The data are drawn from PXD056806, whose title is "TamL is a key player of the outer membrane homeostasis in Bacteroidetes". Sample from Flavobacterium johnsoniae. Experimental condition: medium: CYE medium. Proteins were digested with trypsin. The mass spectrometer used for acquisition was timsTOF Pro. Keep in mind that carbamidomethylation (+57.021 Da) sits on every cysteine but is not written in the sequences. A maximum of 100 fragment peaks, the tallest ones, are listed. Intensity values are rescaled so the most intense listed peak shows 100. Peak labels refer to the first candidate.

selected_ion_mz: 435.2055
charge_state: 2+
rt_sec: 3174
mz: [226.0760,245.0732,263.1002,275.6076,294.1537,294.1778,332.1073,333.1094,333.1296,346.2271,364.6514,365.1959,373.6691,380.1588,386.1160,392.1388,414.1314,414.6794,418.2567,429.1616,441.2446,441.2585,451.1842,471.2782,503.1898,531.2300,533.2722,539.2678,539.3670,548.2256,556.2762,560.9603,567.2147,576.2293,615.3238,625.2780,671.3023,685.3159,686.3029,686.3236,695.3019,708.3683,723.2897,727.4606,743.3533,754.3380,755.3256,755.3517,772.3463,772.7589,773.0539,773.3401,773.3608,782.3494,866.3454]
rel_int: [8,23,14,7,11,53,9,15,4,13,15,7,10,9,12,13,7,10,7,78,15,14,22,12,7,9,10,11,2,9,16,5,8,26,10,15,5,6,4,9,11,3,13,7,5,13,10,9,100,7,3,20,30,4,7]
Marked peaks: 294.1778 is y2 | 441.2446 is y3 | 556.2762 is y4 | 685.3159 is y5 | 772.3463 is y6 | 429.1616 is b4 | 576.2293 is b5 | 723.2897 is b6 | 754.3380 is y6-H2O | 755.3256 is y6-NH3 | 695.3019 is a6 | 245.0732 is internal-ED | 263.1002 is internal-DF | 332.1073 is internal-SED
Shortlist:
* PSEDFFK (0.99)
Mods: none | Precursor mass error: -0.3 ppm | Bond coverage: 6 of 6 | Protein's organism: Flavobacterium johnsoniae | Measured neutral mass: 868.396 Da | Specificity: one end was not made by the enzyme | Residues the ladder does not order: none